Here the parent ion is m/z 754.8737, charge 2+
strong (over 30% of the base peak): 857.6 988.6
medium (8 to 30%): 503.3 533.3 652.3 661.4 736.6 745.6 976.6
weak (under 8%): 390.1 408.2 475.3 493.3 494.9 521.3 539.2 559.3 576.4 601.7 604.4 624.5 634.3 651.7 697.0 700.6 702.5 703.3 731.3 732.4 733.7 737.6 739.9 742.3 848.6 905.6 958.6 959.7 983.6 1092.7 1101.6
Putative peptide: EFMIMPVGAPNFR, 99%
Chemical formula: C69H105N17O17S2
Explained intensity: 79%
Bonds covered: 6 of 12
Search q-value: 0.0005
Protein's organism: Bacillus subtilis
Measured neutral mass: 1507.733 Da
Fragment annotation:
390.1	b3-H2O
408.2	b3
493.3	a4
494.9	y9++
503.3	b4-H2O
521.3	b4
533.3	y4
604.4	y5
634.3	b5-H2O
652.3	b5
661.4	y6
745.6	prec-H2O++
848.6	b7
857.6	y8
905.6	b8
958.6	b9-H2O
959.7	b9-H2O iso1
976.6	b9
988.6	y9
1101.6	y10

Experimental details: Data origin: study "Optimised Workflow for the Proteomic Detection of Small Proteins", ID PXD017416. organism=Bacillus subtilis subsp. subtilis str. 168. Conditions of this sample: strain: 168 trp+; material: cells; extract: trypsin digest; method: LTQ Orbitrap Elite, CID. Cleaved with trypsin. MS2 fragmentation method: CID. MS2 resolution: low (0.5 m/z tolerance).